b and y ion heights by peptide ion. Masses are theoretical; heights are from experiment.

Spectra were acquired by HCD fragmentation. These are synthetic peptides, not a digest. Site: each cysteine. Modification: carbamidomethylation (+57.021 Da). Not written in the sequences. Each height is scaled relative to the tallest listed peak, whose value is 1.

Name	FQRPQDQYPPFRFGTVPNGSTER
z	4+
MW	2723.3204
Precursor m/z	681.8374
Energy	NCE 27
#MZ, RA, Ion
175.119, 0.032, y1
276.134, 0.027, b2
380.683, 0.406, y7^2+
386.690, 0.025, b6^2+
432.235, 0.036, b3
450.720, 0.125, b7^2+
532.251, 0.217, b8^2+
549.263, 0.072, y5
554.618, 0.326, y15^3+
580.778, 0.029, b9^2+
660.836, 0.073, y12^2+
663.306, 0.151, y6
760.358, 0.239, y7
765.038, 0.021, y20^3+
772.374, 0.093, b6
782.897, 0.256, y14^2+
817.072, 0.061, y21^3+
831.423, 1.000, y15^2+
859.427, 0.019, y8
882.934, 0.020, b14^2+
900.432, 0.189, b7
912.955, 0.083, y16^2+
933.458, 0.101, b15^2+
982.992, 0.326, b16^2+
1063.496, 0.207, b8

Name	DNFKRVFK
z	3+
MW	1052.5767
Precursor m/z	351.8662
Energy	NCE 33
#MZ, RA, Ion
147.113, 0.551, y1
197.128, 0.027, y3^2+
230.077, 0.257, b2
275.179, 0.110, y4^2+
294.181, 0.256, y2
339.227, 0.314, y5^2+
393.250, 0.072, y3
412.761, 1.000, y6^2+
469.782, 0.118, y7^2+
549.351, 0.644, y4
677.446, 0.625, y5
824.514, 0.186, y6

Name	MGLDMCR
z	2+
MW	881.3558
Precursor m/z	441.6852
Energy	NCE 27
#MZ, RA, Ion
175.119, 0.097, y1
189.069, 0.226, b2
302.153, 0.047, b3
335.150, 0.039, y2
347.654, 0.040, y5^2+
417.180, 0.031, b4
466.190, 0.263, y3
581.217, 0.537, y4
694.301, 0.259, y5
751.323, 1.000, y6

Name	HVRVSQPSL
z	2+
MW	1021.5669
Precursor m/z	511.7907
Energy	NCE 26
#MZ, RA, Ion
110.071, 0.095, immonium H
132.102, 0.029, y1
219.134, 0.048, y2
237.135, 0.123, b2
290.172, 0.005, b5^2+
316.187, 0.763, y3
354.201, 0.330, b6^2+
393.236, 0.031, b3
393.727, 0.020, y7^2+
402.727, 0.238, b7^2+
444.245, 0.018, y4
446.243, 0.925, b8^2+
492.304, 0.030, b4
531.277, 0.004, y5
579.336, 0.065, b5
630.346, 0.008, y6
707.395, 1.000, b6
786.447, 0.177, y7
885.515, 0.110, y8
891.480, 0.036, b8

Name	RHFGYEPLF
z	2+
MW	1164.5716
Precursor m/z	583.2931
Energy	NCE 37
#MZ, RA, Ion
166.086, 0.283, y1
249.632, 0.136, b4^2+
279.170, 0.143, y2
294.167, 0.168, b2
331.164, 0.099, b5^2+
376.223, 0.117, y3
395.685, 0.189, b6^2+
441.236, 0.158, b3
444.212, 0.363, b7^2+
498.257, 0.414, b4
661.320, 0.407, b5
790.363, 1.000, b6
887.416, 0.031, b7
1000.500, 0.071, b8

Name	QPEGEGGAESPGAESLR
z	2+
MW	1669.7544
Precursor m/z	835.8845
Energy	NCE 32
#MZ, RA, Ion
175.119, 0.132, y1
226.119, 0.047, b2
288.203, 0.048, y2
355.161, 0.071, b3
375.235, 0.205, y3
504.278, 0.112, y4
537.265, 0.013, y11^2+
541.225, 0.011, b5
575.315, 0.046, y5
598.247, 0.014, b6
632.336, 0.096, y6
726.305, 0.015, b8
729.389, 0.998, y7
771.855, 0.114, y16^2+
816.421, 0.793, y8
942.380, 0.012, b10
945.464, 0.470, y9
1016.501, 0.242, y10
1073.522, 0.343, y11
1130.544, 1.000, y12
1259.586, 0.090, y13
1316.608, 0.231, y14
1445.650, 0.224, y15
1496.650, 0.010, b16

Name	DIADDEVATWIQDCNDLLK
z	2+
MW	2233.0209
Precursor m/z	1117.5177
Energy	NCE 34
#MZ, RA, Ion
147.113, 0.304, y1
229.118, 0.734, b2
300.155, 0.152, b3
373.281, 0.164, y3
415.182, 0.247, b4
488.308, 0.129, y4
530.209, 0.458, b5
602.351, 0.161, y5
659.252, 0.524, b6
758.320, 0.173, b7
762.381, 0.675, y6
877.408, 0.530, y7
1005.467, 0.646, y8
1118.551, 1.000, y9
1304.630, 0.833, y10
1405.678, 0.725, y11
1476.715, 0.881, y12
1575.784, 0.106, y13